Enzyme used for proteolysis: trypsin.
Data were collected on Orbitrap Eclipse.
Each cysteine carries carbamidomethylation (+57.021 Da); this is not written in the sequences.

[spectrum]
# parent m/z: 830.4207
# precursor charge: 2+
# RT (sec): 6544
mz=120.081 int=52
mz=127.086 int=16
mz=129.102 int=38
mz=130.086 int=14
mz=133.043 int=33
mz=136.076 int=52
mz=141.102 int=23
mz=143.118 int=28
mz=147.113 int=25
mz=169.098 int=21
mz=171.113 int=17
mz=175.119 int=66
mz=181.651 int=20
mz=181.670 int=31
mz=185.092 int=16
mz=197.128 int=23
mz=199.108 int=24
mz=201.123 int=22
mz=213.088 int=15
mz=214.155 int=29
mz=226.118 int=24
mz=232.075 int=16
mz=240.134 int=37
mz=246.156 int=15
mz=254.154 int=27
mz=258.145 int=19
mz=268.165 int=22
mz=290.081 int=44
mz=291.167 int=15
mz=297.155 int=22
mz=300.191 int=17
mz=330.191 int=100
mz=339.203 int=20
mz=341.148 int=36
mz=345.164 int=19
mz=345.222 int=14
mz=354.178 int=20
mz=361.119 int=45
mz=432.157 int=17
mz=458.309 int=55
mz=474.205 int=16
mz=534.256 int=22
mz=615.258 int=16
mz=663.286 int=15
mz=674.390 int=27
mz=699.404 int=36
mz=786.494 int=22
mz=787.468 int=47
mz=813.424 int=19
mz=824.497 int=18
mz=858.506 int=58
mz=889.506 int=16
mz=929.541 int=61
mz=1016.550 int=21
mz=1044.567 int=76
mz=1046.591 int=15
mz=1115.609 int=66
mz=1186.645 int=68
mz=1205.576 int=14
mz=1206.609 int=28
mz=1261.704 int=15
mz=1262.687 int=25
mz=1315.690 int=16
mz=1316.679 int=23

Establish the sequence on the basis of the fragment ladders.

Precursor neutral mass is 1658.827 Da (m/z 830.4207, charge state 2+).

The y series goes from the C-terminus, and its starting value is water plus a proton (19.018):
y1 175.119: +156.101 = R
y2 246.156: +71.037 = A
y3 345.222: +99.066 = V
y4 458.309: +113.087 = L/I
y6 674.390: +216.081 = a gap that may be D + T, or E + S (this step gives no order)
y7 787.468: +113.078 = L/I
y8 858.506: +71.038 = A
y9 929.541: +71.035 = A
y10 1044.567: +115.026 = D
y11 1115.609: +71.042 = A
y12 1186.645: +71.036 = A
y13 1315.690: +129.045 = E
From the last y ion up to MH+: 344.14 = a gap, not read here

b series, read from the N-terminus, starting from a proton (1.007):
b? 345.164: +344.157 = a gap, not read here
b? 474.205: +129.041 = E

From these steps alone: (344.157 Da)EAADAAL(216.081 Da)LVAR. L = Leu or Ile.

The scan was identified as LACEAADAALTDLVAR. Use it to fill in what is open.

The gap of 344.157 is LAC[Carbamidomethyl], calculated 344.152.
The gap of 216.081 is TD, calculated 216.075.
Whole peptide: calculated 1658.830 Da, measured 1658.827.

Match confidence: high, 99%
Annotation:
| m/z | ion |
|---|---|
| 175.119 | y1 |
| 246.156 | y2 |
| 345.222 | y3 |
| 458.309 | y4 |
| 674.390 | y6 |
| 787.468 | y7 |
| 858.506 | y8 |
| 929.541 | y9 |
| 1044.567 | y10 |
| 1115.609 | y11 |
| 1186.645 | y12 |
| 1315.690 | y13 |
| 345.164 | b3 |
| 474.205 | b4 |
| 361.119 | internal ACE |
| 432.157 | internal ACEA |
| 133.043 | imm. C(cam) |